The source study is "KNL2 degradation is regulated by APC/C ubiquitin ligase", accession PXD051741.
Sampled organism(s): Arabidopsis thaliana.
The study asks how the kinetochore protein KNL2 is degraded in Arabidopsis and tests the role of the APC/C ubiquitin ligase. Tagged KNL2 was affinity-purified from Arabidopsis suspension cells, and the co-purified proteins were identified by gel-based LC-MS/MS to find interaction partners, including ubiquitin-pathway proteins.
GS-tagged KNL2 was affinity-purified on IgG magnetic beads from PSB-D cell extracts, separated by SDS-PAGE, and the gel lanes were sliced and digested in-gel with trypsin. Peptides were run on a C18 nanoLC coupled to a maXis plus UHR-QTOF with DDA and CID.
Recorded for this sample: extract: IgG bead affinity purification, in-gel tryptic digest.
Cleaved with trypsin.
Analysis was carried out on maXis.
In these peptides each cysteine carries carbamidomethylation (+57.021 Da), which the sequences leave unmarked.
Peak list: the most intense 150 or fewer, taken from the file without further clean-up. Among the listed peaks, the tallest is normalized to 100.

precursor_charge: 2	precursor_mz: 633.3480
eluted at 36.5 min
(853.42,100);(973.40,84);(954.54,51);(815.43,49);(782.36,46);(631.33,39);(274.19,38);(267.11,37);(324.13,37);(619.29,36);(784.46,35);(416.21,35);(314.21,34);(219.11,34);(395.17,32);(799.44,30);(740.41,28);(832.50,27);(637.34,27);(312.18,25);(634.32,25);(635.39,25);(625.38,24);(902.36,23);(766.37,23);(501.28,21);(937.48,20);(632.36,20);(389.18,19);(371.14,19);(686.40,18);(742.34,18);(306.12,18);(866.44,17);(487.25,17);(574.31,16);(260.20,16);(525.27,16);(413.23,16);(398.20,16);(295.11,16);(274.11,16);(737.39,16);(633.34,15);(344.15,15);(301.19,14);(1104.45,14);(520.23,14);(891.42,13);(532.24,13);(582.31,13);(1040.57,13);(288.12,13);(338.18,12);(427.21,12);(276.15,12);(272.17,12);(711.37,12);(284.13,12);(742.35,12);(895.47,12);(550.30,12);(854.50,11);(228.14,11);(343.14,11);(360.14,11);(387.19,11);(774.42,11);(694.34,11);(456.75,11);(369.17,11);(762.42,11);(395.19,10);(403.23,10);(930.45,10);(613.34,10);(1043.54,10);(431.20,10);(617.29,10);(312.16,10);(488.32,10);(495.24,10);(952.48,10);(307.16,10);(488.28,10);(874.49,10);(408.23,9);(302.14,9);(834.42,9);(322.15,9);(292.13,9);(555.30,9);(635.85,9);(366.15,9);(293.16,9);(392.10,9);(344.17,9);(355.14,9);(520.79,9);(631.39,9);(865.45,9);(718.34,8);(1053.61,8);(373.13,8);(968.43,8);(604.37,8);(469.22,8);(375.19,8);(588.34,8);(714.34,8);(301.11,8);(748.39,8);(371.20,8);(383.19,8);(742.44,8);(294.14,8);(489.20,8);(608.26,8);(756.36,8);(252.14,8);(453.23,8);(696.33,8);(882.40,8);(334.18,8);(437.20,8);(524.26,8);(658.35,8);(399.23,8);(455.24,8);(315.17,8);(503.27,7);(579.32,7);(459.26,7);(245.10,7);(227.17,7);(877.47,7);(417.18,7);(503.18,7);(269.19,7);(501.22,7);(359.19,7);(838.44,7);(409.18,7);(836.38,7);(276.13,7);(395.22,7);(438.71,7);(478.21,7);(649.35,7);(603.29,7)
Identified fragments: y(2) at 312.18; b(3) at 314.21; y(7)++ at 427.21; y(6) at 756.36; y(7)-NH3 at 836.38; y(7) at 853.42; y(8) at 952.48
Candidate peptides:
1. SILVPSLEDHR | 65%
Precursor neutral mass: 1264.681 Da